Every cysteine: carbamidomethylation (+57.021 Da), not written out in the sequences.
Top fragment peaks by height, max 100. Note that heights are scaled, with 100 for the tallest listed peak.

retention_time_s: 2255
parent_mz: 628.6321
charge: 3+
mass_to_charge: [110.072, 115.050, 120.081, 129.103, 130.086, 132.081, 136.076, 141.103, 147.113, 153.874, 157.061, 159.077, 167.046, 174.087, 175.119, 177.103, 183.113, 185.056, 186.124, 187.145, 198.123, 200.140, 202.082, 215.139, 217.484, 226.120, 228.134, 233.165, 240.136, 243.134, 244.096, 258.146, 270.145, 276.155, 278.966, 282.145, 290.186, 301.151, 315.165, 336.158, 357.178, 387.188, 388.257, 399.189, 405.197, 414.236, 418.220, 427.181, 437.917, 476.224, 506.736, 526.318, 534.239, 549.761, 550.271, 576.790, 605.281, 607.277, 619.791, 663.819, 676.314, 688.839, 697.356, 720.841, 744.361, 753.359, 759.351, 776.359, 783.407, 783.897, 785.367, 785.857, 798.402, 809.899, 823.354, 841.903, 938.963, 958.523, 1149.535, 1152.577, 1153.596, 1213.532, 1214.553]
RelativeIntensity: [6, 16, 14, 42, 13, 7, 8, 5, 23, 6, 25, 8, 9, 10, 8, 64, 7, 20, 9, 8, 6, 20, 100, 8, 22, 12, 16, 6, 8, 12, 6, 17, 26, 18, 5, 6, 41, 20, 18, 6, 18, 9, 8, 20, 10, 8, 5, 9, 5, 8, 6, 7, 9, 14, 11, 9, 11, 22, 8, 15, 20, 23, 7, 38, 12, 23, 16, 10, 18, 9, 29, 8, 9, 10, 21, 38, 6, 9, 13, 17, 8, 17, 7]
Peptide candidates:
* SNLENIDFKM(+15.99)AAEEEK | 99%
Chemical formula: C79H126N20O31S | Theoretical neutral mass: 1882.8619 Da | Error: +6.7 ppm | Intensity explained: 55% | Cleavages seen: 14 of 15 | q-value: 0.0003 | Taxon: Homo sapiens | Observed mass: 1882.874 Da | Order not fixed by the main ion series: S1-N2
Fragment annotation: y1 at 147.113, y2 at 276.155, y3 at 405.197, y4 at 534.239, y5 at 605.281, y6 at 676.314, y7 at 823.354, y8++ at 476.224, y9++ at 549.761, y10 at 1213.532, y10++ at 607.277, y11++ at 663.819, y12++ at 720.841, y13++ at 785.367, y14++ at 841.903, b2 at 202.082, b3 at 315.165, y1-H2O at 129.103, y1-NH3 at 130.086, y2-H2O at 258.146, y3-H2O at 387.188, y7-CH4SO at 759.351, y12-CH4SO++ at 688.839, y13-CH4SO++ at 753.359, y13-H2O++ at 776.359, y14-CH4SO++ at 809.899, b2-NH3 at 185.056, b4-NH3 at 427.181, a2 at 174.087, NL-CO internal at 200.140, LE-CO internal at 215.139, NL internal at 228.134, LE internal at 243.134, NLE internal at 357.178, F immonium at 120.081

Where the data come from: Sample: Homo sapiens. Digestion protease: trypsin. Data were collected with HCD fragmentation on Q Exactive.